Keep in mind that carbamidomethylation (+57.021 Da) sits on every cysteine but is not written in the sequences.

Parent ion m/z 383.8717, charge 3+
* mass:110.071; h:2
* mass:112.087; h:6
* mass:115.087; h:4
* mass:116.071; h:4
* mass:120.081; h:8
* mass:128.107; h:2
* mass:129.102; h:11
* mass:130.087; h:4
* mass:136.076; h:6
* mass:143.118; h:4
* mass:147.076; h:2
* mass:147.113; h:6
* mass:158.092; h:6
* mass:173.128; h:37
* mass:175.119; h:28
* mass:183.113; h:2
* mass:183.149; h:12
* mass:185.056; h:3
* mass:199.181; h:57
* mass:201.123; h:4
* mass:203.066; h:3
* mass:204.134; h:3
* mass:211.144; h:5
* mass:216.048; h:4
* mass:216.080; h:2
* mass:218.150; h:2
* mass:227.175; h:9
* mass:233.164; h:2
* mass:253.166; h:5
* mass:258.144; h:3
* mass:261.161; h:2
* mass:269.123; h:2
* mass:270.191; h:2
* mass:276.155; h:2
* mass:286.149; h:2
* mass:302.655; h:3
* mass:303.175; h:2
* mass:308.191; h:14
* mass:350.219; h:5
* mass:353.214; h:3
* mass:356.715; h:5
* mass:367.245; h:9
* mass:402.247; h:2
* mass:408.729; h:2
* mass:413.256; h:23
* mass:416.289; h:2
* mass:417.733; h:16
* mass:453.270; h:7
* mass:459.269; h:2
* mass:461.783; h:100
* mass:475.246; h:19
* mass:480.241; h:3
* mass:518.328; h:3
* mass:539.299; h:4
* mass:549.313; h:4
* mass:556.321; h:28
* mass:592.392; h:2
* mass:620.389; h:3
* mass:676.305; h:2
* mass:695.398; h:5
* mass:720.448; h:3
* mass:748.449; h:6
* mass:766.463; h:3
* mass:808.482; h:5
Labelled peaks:
175.119	y1 +R
402.247	y3 +QV
549.313	y4 +F
353.214	y5^2+ +R
417.733	y6^2+ +E
475.246	y7^2+ +D
201.123	b2 +SL
158.092	y1-NH3
408.729	y6-H2O^2+
183.113	b2-H2O
173.128	a2
112.087	R-NH3 immonium
120.081	F immonium
ID: SLDERFQVR
Probability correct: 0.98
Molecular formula: C49H80N16O16
Monoisotopic mass: 1148.5938 Da
Cleavages seen: 6 of 8
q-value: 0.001
Neutral mass: 1148.593 Da
Order taken from the database: S1-L2, Q7-V8

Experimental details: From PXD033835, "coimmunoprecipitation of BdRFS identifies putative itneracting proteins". The sample was obtained from Brachypodium distachyon. Co-IP eluates run briefly on 12.5% SDS-PAGE, excised as single band, reduced, alkylated, in-gel trypsin digested; nanoLC on C18 PepMap 25 cm, 30 min gradient; Q Exactive HF-X top-15 DDA with HCD. Conditions of this sample: material: leaf; health: healthy; extract: co-immunoprecipitation eluate, in-gel trypsin digest. Enzyme used for proteolysis: trypsin. The spectra were recorded with HCD fragmentation.